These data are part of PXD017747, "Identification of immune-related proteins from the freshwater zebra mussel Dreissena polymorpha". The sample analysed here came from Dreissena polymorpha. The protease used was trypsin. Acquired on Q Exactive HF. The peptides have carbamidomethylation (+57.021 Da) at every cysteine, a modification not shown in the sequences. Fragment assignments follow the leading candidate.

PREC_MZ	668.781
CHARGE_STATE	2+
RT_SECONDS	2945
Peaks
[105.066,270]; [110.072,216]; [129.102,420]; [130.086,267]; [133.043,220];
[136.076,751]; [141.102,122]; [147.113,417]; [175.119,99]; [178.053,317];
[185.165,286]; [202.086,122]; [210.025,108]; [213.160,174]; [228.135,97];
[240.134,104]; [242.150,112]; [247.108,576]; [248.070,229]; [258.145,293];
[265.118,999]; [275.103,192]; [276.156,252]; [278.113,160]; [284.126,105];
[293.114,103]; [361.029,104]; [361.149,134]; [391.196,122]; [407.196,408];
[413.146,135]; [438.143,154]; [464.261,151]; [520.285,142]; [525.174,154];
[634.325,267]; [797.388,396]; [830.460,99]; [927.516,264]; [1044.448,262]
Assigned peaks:
147.113	y1+
276.156	y2+
407.196	y3+
520.285	y4+
634.325	y5+
797.388	y6+
1044.448	y8+
293.114	b2+
129.102	y1-H2O+
130.086	y1-NH3+
258.145	y2-H2O+
275.103	b2-H2O+
265.118	a2+
228.135	internal NL
248.070	internal SC
278.113	internal YN
391.196	internal YNL
438.143	internal CYN
525.174	internal SCYN
133.043	C(cam) immonium
136.076	Y immonium
Rank 1: EYSCYNLMEK
Chance of being right: 99%
Modified residues: only the fixed ones
Formula: C57H85N13O20S2
Explained intensity: 64%
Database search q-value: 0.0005
From protein: Fibrinogen C-terminal domain-containing protein (DPMN_051349, A0A9D4CHP6)
Location: 31-40
Organism: Dreissena polymorpha
Measured neutral mass: 1335.547 Da